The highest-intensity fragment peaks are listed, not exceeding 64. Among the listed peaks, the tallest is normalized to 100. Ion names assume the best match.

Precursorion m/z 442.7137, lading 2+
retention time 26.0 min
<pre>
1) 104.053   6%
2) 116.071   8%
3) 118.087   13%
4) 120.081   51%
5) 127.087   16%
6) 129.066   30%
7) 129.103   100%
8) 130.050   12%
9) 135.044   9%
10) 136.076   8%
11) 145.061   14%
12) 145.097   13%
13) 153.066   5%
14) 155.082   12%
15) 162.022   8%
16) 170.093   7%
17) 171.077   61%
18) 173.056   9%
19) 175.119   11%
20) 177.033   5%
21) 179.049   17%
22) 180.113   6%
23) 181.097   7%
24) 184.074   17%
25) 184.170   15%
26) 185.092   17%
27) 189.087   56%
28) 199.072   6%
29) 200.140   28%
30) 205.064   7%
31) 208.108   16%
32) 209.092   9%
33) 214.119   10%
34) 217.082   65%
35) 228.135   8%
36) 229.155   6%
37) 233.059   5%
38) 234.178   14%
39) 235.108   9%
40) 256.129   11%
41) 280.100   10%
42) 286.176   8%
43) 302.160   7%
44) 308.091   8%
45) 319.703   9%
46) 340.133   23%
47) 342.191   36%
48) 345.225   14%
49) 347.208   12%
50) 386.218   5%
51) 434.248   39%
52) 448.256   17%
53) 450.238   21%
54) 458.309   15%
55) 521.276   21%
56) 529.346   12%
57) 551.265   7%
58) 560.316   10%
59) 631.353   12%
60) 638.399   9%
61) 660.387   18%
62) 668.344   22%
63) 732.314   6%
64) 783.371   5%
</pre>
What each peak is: 118.087 -> y1 | 120.081 -> imm F | 189.087 -> a2 | 199.072 -> b2-H2O | 217.082 -> b2 | 347.208 -> FAK internal | 448.256 -> FAKT internal | 450.238 -> y4 | 521.276 -> y5 | 668.344 -> y6 | 783.371 -> y7
Putative IDs:
1. TDFAKTCV: 99%
Formula: C38H61N9O13S; Precursor mass error: +2.1 ppm; Matched intensity: 27%; Cleavages seen: 5 of 7; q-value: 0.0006

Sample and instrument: Organism of origin: Mus musculus. Proteolytic digestion was not part of the sample preparation. Fragmented by HCD.